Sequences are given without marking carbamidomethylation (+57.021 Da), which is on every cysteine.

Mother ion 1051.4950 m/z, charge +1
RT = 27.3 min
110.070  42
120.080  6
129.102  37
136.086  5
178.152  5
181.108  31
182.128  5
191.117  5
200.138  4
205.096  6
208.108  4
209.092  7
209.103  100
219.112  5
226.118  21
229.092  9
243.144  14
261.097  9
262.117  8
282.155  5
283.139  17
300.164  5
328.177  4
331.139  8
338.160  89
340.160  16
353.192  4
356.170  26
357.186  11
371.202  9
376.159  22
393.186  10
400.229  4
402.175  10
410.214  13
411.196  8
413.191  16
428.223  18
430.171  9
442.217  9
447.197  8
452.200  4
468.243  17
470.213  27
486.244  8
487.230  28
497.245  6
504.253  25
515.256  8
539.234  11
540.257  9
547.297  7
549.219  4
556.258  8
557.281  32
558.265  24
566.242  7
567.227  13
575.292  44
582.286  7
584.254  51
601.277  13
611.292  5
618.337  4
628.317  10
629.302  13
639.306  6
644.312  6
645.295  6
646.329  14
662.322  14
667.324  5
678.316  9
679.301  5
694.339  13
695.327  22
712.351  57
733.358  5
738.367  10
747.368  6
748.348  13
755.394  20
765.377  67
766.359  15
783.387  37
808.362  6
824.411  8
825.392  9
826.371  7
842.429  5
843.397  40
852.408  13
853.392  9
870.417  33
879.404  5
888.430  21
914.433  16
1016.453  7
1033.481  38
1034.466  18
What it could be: {"HAFGGNKASY": "99%"}
Mods: none
Calculated monoisotopic mass: 1050.4883 Da
Mass error: -0.5 ppm
Bond coverage: 9 of 9
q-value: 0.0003
Order taken from the database: none
Peak labels: 468.243: y4+ | 582.286: y5+ | 639.306: y6+ | 843.397: y8+ | 914.433: y9+ | 209.103: b2+ | 356.170: b3+ | 413.191: b4+ | 470.213: b5+ | 584.254: b6+ | 712.351: b7+ | 783.387: b8+ | 870.417: b9+ | 678.316: y7-H2O+ | 679.301: y7-NH3+ | 825.392: y8-H2O+ | 826.371: y8-NH3+ | 452.200: b5-H2O+ | 566.242: b6-H2O+ | 567.227: b6-NH3+ | 694.339: b7-H2O+ | 695.327: b7-NH3+ | 765.377: b8-H2O+ | 766.359: b8-NH3+ | 852.408: b9-H2O+ | 853.392: b9-NH3+ | 181.108: a2+ | 328.177: a3+ | 442.217: a5+ | 556.258: a6+ | 755.394: a8+ | 842.429: a9+ | 1033.481: precursor-H2O+ | 1034.466: precursor-NH3+ | 191.117: int. AF-CO | 200.138: int. KA | 205.096: int. FG | 219.112: int. AF | 229.092: int. GGN | 243.144: int. NK | 262.117: int. FGG | 300.164: int. GNK | 357.186: int. GGNK | 371.202: int. GNKA | 376.159: int. FGGN | 110.070: imm. H | 120.080: imm. F

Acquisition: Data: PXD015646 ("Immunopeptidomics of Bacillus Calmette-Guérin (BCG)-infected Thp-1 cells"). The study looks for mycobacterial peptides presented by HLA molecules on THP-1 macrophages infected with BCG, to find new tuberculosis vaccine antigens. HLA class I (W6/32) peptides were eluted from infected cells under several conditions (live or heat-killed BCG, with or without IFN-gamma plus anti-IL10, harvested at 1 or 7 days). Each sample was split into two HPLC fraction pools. Recorded for this sample: organism: Homo sapiens infected with Mycobacterium bovis BCG; strain: THP-1; material: macrophage-like cells (PMA-differentiated); treatment: infection with BCG-GFP; extract: HLA class I-bound peptides (W6/32 immunoprecipitation); fraction: pooled odd HPLC fractions. Protease treatment was omitted before the peptides were measured. Source instrument: Orbitrap Fusion Lumos.